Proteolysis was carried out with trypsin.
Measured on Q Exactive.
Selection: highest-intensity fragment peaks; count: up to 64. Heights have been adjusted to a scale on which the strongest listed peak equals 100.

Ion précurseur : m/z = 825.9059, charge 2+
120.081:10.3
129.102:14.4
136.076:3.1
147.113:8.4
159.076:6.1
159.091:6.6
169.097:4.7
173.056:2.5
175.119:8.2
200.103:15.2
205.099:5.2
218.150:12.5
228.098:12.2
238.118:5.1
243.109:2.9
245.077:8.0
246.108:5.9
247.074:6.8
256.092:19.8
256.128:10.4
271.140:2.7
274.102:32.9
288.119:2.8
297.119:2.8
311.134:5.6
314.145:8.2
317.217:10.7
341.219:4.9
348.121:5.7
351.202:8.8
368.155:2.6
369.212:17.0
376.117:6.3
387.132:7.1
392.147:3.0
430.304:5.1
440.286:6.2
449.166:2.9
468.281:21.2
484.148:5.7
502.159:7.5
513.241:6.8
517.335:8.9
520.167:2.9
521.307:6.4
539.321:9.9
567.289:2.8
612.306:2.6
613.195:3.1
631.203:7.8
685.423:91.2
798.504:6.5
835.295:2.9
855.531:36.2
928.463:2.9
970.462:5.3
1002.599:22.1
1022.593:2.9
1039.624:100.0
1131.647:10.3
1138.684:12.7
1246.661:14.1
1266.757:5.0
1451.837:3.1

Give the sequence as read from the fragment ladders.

Taking the precursor at m/z 825.9059 with its charge of 2+, we get a neutral mass of 1649.797 Da.

The y series is read from the C-terminus and starts from water plus a proton (19.018):
y1 147.113: +128.095 = K
y2 218.150: +71.037 = A
y3 317.217: +99.067 = V
y4 430.304: +113.087 = L/I
y5 517.335: +87.031 = S
y7 685.423: +168.088 = maybe A + P; order not shown
y8 798.504: +113.081 = L/I
y9 855.531: +57.027 = G
y10 1002.599: +147.068 = F
y11 1131.647: +129.048 = E
y12 1246.661: +115.014 = D
Between the last y ion and the whole peptide (MH+): 404.14 = an unread stretch

b series, N-terminal residue first, counted from a proton (1.007):
b2 173.056: +172.049 = maybe D + G; order not shown
b3 274.102: +101.046 = T
b5 520.167: +246.065 = maybe D + M; order not shown

The complement of y 1246.661 lies 131.05 from b 274.102: M

The steps fix {172.049}TMDEFGL{168.088}SLVAK, where a mass stands for residues that they leave open. Leu and Ile weigh the same, so both are written L.

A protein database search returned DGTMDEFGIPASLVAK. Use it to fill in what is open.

- DG: calculated 172.048, observed 172.049
- PA: calculated 168.090, observed 168.088
Its calculated mass is 1649.797 Da, and the precursor gives 1649.797.

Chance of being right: 99%
Peak labels: y1 147.11 | y2 218.15 | y3 317.22 | y4 430.30 | y5 517.34 | y7 685.42 | y8 798.50 | y9 855.53 | y10 1002.60 | y11 1131.65 | y12 1246.66 | b2 173.06 | b3 274.10 | b5 520.17 | y1-H2O 129.10 | b3-H2O 256.09 | b4-H2O 387.13 | b5-H2O 502.16 | b6-H2O 631.20 | b8-H2O 835.30 | a3 246.11 | int. GT 159.08 | int. PA 169.10 | int. FG 205.10 | int. PAS-H2O 238.12 | int. DE 245.08 | int. MD 247.07 | int. PAS 256.13 | int. TMD 348.12 | int. IPAS 369.21 | int. MDE 376.12 | int. DEF 392.15 | int. DEFG 449.17 | int. PASLV 468.28 | int. PASLVA 539.32 | imm. F 120.08